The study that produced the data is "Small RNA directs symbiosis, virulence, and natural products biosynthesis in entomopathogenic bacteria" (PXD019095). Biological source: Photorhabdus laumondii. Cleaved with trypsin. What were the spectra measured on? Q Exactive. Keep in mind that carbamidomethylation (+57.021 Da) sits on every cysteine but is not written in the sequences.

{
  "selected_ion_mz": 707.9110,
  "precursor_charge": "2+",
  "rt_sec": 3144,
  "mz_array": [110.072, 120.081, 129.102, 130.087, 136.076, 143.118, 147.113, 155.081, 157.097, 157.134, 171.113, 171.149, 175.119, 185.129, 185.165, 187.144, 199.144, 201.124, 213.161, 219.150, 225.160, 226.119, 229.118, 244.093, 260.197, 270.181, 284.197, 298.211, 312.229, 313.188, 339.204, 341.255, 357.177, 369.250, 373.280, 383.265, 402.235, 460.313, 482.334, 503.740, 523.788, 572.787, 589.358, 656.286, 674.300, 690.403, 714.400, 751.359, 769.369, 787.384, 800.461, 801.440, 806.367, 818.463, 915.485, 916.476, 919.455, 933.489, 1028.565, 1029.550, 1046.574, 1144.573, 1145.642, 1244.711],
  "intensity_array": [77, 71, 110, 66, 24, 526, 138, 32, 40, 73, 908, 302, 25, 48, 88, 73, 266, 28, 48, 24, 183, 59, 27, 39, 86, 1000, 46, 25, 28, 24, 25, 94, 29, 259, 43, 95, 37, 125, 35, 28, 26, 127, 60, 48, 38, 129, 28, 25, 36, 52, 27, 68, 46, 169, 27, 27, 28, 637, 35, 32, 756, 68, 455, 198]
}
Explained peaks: y1 (147.113), y2 (260.197), y3 (373.280), y4 (460.313), y5 (589.358), y6 (690.403), y7 (818.463), y8 (933.489), y9 (1046.574), y9(2+) (523.788), y10 (1145.642), y11 (1244.711), b2 (171.113), b3 (270.181), b4 (369.250), b5 (482.334), y1-18 (129.102), y1-17 (130.087), y7-17 (801.440), y8-18 (915.485), y9-18 (1028.565), y9-17 (1029.550), a2 (143.118), a4 (341.255), VV-28 internal (171.149), VL-28 internal (185.165), VV internal (199.144), SL internal (201.124), VL internal (213.161), LD internal (229.118), DQ internal (244.093), VVV internal (298.211), VVL internal (312.229), LDQ internal (357.177), y8-18 isotope (916.476)
Leading candidate: AVVVLDQTESLLK - 99%
PTMs: none
Matched intensity: 82%
Cleavages seen: 11 of 12
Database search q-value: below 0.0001
Species: Photorhabdus laumondii
Stretches of unproven order: A1-V2